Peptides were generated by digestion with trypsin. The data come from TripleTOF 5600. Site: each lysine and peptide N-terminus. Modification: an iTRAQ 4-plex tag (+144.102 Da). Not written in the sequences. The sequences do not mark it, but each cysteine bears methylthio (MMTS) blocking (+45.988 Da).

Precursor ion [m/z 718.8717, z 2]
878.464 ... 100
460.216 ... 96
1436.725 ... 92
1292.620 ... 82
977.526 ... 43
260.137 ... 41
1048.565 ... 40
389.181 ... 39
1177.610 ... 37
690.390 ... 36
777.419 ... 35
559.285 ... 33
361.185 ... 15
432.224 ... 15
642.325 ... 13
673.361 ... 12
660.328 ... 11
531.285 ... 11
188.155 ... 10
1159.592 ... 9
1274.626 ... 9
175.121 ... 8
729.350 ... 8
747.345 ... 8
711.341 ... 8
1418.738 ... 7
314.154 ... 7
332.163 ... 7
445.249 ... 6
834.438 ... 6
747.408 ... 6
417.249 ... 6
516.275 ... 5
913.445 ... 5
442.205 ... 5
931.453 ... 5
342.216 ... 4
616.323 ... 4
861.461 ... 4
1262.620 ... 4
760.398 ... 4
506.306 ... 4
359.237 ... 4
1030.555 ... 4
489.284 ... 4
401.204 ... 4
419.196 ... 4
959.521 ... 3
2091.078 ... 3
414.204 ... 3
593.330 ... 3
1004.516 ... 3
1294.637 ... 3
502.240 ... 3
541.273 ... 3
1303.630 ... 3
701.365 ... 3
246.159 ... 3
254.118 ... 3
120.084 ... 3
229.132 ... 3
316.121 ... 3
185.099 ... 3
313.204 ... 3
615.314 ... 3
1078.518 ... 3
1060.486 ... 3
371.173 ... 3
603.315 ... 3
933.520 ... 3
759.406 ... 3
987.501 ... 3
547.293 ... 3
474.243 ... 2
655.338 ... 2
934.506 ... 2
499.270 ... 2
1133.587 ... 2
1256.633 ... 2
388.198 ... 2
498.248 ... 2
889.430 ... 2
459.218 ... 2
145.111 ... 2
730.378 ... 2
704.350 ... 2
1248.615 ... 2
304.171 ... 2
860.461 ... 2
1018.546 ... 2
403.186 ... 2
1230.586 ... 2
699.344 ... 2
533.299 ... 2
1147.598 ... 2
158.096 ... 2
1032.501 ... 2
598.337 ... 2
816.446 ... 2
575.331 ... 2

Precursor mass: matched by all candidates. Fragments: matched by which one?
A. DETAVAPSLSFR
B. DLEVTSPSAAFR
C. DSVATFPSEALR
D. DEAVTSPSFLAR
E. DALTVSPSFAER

Answer: D
Matched b and y ions: 8 for A, 4 for B, 6 for C, 20 for D and 5 for E.

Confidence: high, 99%
Annotation:
175.12 → y1
229.13 → y2-NH3
246.16 → y2
260.14 → b1
342.22 → y3-NH3
359.24 → y3
361.19 → a2
371.17 → b2-H2O
389.18 → b2
401.20 → int. EAVT
432.22 → a3
442.21 → b3-H2O
460.22 → b3
489.28 → y9++
506.31 → y4
516.28 → y10-NH3++
531.29 → a4
541.27 → b4-H2O
559.29 → b4
575.33 → y5-H2O
593.33 → y5
642.33 → b5-H2O
660.33 → b5
673.36 → y6-NH3
690.39 → y6
729.35 → b6-H2O
759.41 → y7-H2O
760.40 → y7-NH3
777.42 → y7
860.46 → y8-H2O
861.46 → y8-NH3
878.46 → y8
913.45 → b8-H2O
931.45 → b8
959.52 → y9-H2O
977.53 → y9
1030.56 → y10-H2O
1048.57 → y10
1060.49 → b9-H2O
1078.52 → b9
1159.59 → y11-H2O
1177.61 → y11
1262.62 → b11